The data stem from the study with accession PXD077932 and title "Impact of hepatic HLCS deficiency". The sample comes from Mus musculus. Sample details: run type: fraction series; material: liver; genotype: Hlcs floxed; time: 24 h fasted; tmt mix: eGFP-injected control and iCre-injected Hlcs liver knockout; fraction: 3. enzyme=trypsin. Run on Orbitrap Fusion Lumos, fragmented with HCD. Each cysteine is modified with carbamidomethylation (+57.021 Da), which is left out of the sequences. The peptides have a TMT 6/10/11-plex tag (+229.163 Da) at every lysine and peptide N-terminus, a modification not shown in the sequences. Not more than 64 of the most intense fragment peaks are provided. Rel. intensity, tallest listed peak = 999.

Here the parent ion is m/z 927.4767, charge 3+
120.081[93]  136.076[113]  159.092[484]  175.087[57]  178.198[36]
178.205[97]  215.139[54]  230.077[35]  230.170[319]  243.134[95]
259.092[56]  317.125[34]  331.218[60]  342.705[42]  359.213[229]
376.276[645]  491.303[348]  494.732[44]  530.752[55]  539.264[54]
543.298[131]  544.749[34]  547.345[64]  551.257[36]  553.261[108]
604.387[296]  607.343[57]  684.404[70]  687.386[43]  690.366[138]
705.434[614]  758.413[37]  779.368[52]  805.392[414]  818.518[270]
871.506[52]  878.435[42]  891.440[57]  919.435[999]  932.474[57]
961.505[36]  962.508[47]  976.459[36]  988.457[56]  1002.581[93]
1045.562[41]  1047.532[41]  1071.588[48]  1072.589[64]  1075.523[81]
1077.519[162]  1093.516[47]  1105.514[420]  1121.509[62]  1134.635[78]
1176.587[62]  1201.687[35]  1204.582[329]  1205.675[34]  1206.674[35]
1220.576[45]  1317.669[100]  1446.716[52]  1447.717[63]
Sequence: EPSFDNWVIEEANW[Oxidation]LTLDK
Probability: 0.75
Next best: none of these [0.25]
Interpreted peaks: [(120.081, "immonium F"), (159.092, "immonium W"), (215.139, "internal-LT"), (230.077, "internal-DN"), (230.170, "cleaved tag"), (243.134, "internal-IE"), (259.092, "internal-EE"), (317.125, "internal-NW[Oxidation]"), (331.218, "a1"), (359.213, "b1"), (376.276, "y1"), (491.303, "y2"), (543.298, "b3"), (604.387, "y3"), (690.366, "b4"), (705.434, "y4"), (805.392, "b5"), (818.518, "y5"), (891.440, "a6"), (919.435, "b6"), (1002.581, "y6-H2O"), (1077.519, "a7"), (1105.514, "b7"), (1134.635, "y7"), (1176.587, "a8"), (1204.582, "b8"), (1205.675, "y8"), (1206.674, "y8 M+1"), (1317.669, "b9"), (1446.716, "b10"), (1447.717, "b10 M+1")]